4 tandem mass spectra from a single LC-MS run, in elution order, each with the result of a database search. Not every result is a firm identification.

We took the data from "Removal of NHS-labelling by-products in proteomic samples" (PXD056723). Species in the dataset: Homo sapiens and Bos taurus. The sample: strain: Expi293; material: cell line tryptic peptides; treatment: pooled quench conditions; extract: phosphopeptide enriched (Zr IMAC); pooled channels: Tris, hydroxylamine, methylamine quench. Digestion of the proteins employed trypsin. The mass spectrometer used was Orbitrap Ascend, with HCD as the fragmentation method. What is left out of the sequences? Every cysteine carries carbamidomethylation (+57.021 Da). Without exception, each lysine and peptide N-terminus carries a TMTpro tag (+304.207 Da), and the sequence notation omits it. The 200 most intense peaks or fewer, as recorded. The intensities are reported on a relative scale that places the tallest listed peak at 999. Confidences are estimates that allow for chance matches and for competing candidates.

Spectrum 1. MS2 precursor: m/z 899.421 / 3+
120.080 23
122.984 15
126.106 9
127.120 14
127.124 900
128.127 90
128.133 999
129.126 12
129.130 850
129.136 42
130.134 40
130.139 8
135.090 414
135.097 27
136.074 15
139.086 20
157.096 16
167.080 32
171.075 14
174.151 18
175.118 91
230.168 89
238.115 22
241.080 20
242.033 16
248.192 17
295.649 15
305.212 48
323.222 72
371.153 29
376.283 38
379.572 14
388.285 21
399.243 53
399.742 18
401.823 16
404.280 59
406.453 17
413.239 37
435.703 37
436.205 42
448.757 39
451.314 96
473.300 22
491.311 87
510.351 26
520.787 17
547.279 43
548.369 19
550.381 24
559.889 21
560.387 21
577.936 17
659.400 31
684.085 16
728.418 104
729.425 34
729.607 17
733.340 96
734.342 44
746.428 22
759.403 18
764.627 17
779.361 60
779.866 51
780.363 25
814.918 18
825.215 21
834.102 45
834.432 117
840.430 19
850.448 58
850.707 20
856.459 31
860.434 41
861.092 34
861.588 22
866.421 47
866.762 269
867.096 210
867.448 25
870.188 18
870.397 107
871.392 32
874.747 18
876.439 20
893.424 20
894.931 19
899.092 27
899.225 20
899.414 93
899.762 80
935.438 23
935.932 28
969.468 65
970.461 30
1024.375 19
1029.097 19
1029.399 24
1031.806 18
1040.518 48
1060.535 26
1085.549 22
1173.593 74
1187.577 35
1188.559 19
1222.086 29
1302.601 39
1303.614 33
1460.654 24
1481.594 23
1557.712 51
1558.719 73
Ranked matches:
* VSPAS[+79.9663]PAGSPSADFAVHGESLGDR at M+1 - 95%
* VSPASPAGS[+79.9663]PSADFAVHGESLGDR at M+1 - 5%
Same sequence; the site is what is uncertain.
Modified residues: phosphorylation on S5
Bond coverage: 14 of 23
Protein: Endosome-associated-trafficking regulator 1 (ENTR1, Q96C92)
Interpreted peaks (top candidate): 175.118 y1, 547.279 y5, 733.340 y7, 870.397 y8, 435.703 y8^2, 969.468 y9, 1040.518 y10, 1187.577 y11, 1302.601 y12, 1460.654 y14, 1557.712 y15, 779.361 y15^2, 935.438 y19^2, 404.280 b1, 491.311 b2, 659.400 b4, 473.300 b2-H2O, 728.418 b5-H3PO4, 376.283 a1, 866.421 parent-H3PO4^3, 893.424 parent-NH3^3, 899.092 parent^3, 371.153 internal PSAD, 120.080 imm(F), 305.212 tag ion, 127.120 reporter ion, 127.124 reporter ion, 128.127 reporter ion, 128.133 reporter ion, 129.126 reporter ion, 129.130 reporter ion, 129.136 reporter ion, 130.134 reporter ion, 130.139 reporter ion, 436.205 y8^2 13C, 729.425 b5-H3PO4 13C, 734.342 y7 13C, 779.866 y15^2 13C, 780.363 y15^2 13C2, 866.762 parent-H3PO4^3 13C, 867.096 parent-H3PO4^3 13C2, 935.932 y19^2 13C, 1303.614 y12 13C, 1558.719 y15 13C

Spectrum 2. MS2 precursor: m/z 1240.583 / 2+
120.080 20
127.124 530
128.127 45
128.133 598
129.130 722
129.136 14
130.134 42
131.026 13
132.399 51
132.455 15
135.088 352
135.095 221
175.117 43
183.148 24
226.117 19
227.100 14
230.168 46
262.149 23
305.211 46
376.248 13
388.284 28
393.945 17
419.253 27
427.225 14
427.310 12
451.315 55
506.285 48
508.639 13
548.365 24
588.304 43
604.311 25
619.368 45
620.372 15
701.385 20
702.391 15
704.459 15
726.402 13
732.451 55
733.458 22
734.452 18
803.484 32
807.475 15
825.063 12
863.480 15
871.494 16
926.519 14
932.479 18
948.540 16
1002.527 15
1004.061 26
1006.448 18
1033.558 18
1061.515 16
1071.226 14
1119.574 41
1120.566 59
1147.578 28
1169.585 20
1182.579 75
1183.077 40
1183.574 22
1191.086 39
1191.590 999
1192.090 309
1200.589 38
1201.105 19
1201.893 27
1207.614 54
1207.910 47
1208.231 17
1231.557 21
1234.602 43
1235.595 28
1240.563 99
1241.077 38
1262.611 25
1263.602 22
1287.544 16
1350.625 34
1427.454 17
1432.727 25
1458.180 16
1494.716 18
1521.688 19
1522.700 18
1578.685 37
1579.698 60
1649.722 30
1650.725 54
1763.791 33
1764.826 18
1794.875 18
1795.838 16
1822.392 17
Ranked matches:
* NSLLAGGDDDTMSVIS[+79.9663]GISSR at M+1 - 50%
* NSLLAGGDDDTMSVISGIS[+79.9663]SR at M+1 - 45%
Same sequence; the site is what is uncertain.
Interpreted peaks (top candidate): 175.117 y1, 262.149 y2, 419.253 b1, 506.285 b2, 619.368 b3, 732.451 b4, 803.484 b5, 1147.578 b9, 1262.611 b10, 588.304 y6-H3PO4, 701.385 y7-H3PO4, 1119.574 y11-H3PO4, 1234.602 y12-H3PO4, 1521.688 y15-H3PO4, 1578.685 y16-H3PO4, 1649.722 y17-H3PO4, 704.459 a4, 1191.086 parent-H3PO4^2, 1231.557 parent-NH3^2, 305.211 tag ion, 127.124 reporter ion, 128.127 reporter ion, 128.133 reporter ion, 129.130 reporter ion, 129.136 reporter ion, 130.134 reporter ion, 620.372 b3 13C, 702.391 y7-H3PO4 13C, 733.458 b4 13C, 1191.590 parent-H3PO4^2 13C, 1192.090 parent-H3PO4^2 13C2, 1522.700 y15-H3PO4 13C, 1579.698 y16-H3PO4 13C, 1650.725 y17-H3PO4 13C

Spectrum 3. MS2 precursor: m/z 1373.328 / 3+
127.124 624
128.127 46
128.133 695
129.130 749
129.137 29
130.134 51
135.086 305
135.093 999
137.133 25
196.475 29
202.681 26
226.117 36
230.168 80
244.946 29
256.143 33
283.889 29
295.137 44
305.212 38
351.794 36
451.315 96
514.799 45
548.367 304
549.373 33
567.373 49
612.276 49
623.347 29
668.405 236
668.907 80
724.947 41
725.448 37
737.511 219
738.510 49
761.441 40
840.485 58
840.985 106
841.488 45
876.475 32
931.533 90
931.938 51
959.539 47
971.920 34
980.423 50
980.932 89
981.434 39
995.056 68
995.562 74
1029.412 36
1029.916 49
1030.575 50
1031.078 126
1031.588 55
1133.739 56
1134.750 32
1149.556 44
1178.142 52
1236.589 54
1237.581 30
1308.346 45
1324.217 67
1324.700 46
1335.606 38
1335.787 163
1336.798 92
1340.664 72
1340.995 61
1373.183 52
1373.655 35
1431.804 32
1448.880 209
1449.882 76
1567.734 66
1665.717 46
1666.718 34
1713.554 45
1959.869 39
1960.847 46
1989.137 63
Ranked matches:
* KPSLVSDLPWEGAAPQS[+79.9663]PSFSGSEDSGS[+79.9663]PK at M+1 - 75%
* KPSLVSDLPWEGAAPQS[+79.9663]PSFSGSEDS[+79.9663]GSPK at M+1 - 10%
Same sequence; the site is what is uncertain.
Interpreted peaks (top candidate): 451.315 y1, 548.367 y2, 1665.717 y13, 1029.412 y16^2, 737.511 b1, 1133.739 b5, 567.373 b5^2, 1335.787 b7, 668.405 b7^2, 1448.880 b8, 724.947 b8^2, 959.539 b12^2, 995.056 b13^2, 1030.575 b14^2, 761.441 y5-H3PO4, 876.475 y6-H3PO4, 1149.556 y9-H3PO4, 1236.589 y10-H3PO4, 1567.734 y13-H3PO4, 980.423 y16-H3PO4^2, 226.117 internal PQ, 305.212 tag ion, 127.124 reporter ion, 128.127 reporter ion, 128.133 reporter ion, 129.130 reporter ion, 129.137 reporter ion, 130.134 reporter ion, 549.373 y2 13C, 668.907 b7^2 13C, 725.448 b8^2 13C, 738.510 b1 13C, 980.932 y16-H3PO4^2 13C, 981.434 y16-H3PO4^2 13C2, 995.562 b13^2 13C, 1029.916 y16^2 13C, 1031.078 b14^2 13C, 1031.588 b14^2 13C2, 1134.750 b5 13C, 1336.798 b7 13C, 1449.882 b8 13C, 1666.718 y13 13C

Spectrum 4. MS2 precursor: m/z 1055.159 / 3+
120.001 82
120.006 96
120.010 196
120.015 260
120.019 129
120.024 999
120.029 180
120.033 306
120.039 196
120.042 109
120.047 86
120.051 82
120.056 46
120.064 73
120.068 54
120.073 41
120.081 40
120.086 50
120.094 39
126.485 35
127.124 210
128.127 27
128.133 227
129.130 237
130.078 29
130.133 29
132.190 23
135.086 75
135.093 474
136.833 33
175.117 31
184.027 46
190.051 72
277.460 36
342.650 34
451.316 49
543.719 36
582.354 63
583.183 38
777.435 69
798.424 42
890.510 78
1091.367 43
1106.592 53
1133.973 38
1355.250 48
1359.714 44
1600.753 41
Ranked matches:
* ASSQVLSES[+79.9663]PSQDSLDAFMSEMK at M+1 - 65%
* ASSQVLSESPS[+79.9663]QDSLDAFMSEMK at M+1 - 10%
* ASSQVLSESPSQDS[+79.9663]LDAFMSEMK at M+1 - 10%
Same sequence; the site is what is uncertain.
Protein: Kanadaptin (SLC4A1AP, Q9BWU0)
Interpreted peaks (top candidate): 451.316 y1, 582.354 y2, 798.424 y4, 777.435 b5, 890.510 b6, 1106.592 b8, 120.081 imm(F), 127.124 reporter ion, 128.127 reporter ion, 128.133 reporter ion, 129.130 reporter ion, 130.133 reporter ion